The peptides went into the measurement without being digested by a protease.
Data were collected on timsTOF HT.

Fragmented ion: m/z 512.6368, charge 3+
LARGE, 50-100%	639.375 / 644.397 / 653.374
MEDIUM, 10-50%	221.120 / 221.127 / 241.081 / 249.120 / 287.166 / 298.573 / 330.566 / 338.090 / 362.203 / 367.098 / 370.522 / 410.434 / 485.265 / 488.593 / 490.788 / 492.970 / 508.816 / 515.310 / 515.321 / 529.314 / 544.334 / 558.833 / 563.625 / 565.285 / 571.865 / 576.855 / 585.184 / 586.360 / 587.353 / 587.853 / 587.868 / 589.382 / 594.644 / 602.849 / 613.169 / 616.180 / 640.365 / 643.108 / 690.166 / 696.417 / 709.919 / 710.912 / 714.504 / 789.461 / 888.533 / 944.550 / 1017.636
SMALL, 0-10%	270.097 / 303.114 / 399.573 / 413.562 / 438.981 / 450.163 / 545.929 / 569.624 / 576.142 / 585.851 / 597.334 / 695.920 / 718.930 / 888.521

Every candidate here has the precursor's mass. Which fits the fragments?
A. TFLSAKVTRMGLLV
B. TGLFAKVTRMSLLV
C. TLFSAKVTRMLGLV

Choice A (TFLSAKVTRMGLLV). Tally of matched b and y ions: 10 for A, 2 for B and 8 for C.

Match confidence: 0.99
Marked peaks:
* 789.461 = y7
* 888.533 = y8
* 508.816 = y9 2+
* 544.334 = y10 2+
* 587.853 = y11 2+
* 644.397 = y12 2+
* 249.120 = b2
* 362.203 = b3
* 653.374 = b12 2+
* 709.919 = b13 2+
* 221.127 = a2